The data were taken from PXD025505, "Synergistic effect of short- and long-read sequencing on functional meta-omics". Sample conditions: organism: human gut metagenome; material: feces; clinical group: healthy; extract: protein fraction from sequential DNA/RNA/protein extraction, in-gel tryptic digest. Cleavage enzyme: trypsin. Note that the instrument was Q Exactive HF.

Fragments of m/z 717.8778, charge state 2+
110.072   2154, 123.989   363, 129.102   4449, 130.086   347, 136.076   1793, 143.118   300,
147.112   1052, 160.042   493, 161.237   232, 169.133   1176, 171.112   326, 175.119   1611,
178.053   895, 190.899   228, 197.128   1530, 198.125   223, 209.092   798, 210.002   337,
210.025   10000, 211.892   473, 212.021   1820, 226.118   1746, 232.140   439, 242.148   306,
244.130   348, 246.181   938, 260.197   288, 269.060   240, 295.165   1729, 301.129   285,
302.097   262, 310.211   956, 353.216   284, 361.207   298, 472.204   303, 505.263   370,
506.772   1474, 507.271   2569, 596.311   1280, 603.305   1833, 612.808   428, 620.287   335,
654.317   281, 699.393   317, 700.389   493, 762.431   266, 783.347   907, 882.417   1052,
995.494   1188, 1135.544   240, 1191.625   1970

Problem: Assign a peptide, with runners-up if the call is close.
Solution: DKPVIVYN[Deamidated]DKDK - high, 98%

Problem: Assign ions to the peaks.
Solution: y1-H2O 129.102, y10 1191.625, imm Y 136.076, b2-H2O 226.118, y10 2+ 596.311, y8 995.494, y1 147.112, y7 882.417, PVI internal 310.211, y6 783.347, y4 505.263, b2 244.130, y1-NH3 130.086, y5 620.287

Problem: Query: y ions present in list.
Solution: y1, y4, y5, y6, y7, y8 and y10.

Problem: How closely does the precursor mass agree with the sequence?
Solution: Error in ppm: +0.6 (calculated m/z 717.8774).

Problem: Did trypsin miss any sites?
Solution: 1, C-terminal to K10.